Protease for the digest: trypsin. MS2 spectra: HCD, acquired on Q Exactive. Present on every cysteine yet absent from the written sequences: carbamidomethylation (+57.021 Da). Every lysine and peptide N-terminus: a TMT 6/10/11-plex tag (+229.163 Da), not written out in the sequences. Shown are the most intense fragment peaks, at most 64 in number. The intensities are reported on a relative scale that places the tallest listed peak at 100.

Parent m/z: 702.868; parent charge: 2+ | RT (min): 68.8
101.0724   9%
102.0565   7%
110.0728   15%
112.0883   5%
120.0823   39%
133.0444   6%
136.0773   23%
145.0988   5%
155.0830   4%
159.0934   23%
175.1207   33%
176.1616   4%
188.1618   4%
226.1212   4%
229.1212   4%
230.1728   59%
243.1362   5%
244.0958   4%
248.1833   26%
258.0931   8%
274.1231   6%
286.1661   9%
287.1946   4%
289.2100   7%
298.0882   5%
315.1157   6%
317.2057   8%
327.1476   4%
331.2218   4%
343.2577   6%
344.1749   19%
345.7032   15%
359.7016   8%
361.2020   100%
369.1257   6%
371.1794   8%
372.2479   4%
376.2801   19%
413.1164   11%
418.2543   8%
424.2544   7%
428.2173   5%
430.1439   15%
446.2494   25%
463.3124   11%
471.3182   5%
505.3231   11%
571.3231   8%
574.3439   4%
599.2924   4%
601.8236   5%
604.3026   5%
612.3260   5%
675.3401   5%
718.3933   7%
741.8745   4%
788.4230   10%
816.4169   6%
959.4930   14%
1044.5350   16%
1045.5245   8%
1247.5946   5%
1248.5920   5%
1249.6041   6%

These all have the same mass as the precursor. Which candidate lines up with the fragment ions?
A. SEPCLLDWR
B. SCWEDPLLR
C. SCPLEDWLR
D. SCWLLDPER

The peptide is SEPCLLDWR (A). Matched b and y ions per candidate: 7 for A, 2 for B, 3 for C and 2 for D.

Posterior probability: 95%
Peak annotations: E immonium = 102.0565, R-17 immonium = 112.0883, C(cam) immonium = 133.0444, W immonium = 159.0934, y1 = 175.1207, cleaved tag = 230.1728, a1 = 289.2100, b1 = 317.2057, y2-17 = 344.1749, y2 = 361.2020, internal-PCL = 371.1794, a2 = 418.2543, b2 = 446.2494, internal-PCLLD = 599.2924, a5 = 788.4230, b5 = 816.4169, y7 = 959.4930, b7 = 1044.5350